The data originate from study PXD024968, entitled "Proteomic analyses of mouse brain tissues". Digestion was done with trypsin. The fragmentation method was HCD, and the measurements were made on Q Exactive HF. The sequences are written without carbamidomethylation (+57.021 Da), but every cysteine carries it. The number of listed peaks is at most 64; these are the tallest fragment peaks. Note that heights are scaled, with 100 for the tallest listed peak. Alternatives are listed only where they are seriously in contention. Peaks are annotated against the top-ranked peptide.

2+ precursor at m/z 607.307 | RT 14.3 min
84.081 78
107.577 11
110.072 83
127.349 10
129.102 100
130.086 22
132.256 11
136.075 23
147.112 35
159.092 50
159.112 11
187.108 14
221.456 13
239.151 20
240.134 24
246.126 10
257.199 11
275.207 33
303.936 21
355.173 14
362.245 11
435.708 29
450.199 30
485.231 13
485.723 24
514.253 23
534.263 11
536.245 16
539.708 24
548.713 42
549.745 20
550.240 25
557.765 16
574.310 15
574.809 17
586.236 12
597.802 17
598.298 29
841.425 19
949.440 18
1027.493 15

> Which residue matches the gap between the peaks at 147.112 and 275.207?
The separation is 128.095, consistent with lysine (K) at residue mass 128.095.

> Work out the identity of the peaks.
| m/z | ion |
|---|---|
| 147.112 | y1 |
| 275.207 | y2 |
| 841.425 | y6 |
| 1027.493 | y7 |
| 514.253 | y7²⁺ |
| 557.765 | y8²⁺ |
| 187.108 | b2 |
| 536.245 | b4 |
| 534.263 | b8²⁺ |
| 129.102 | y1-H2O |
| 130.086 | y1-NH3 |
| 355.173 | b3-H2O |
| 159.112 | a2 |
| 598.298 | parent-H2O²⁺ |
| 84.081 | K-NH3 immonium |
| 136.075 | Y immonium |
| 159.092 | W immonium |

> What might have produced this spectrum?
VSWYCKDKK - very high, 99%

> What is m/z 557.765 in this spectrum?
For m/z 557.765, the assignment is y8²⁺: the last 8 residues (SWYCKDKK), charge 2+.

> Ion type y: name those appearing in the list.
y1, y2, y6, y7 and y8.

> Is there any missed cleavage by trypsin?
After K6 and K8; 2 in total.

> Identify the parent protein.
Titin (Ttn, A2ASS6), residues 3381 to 3389.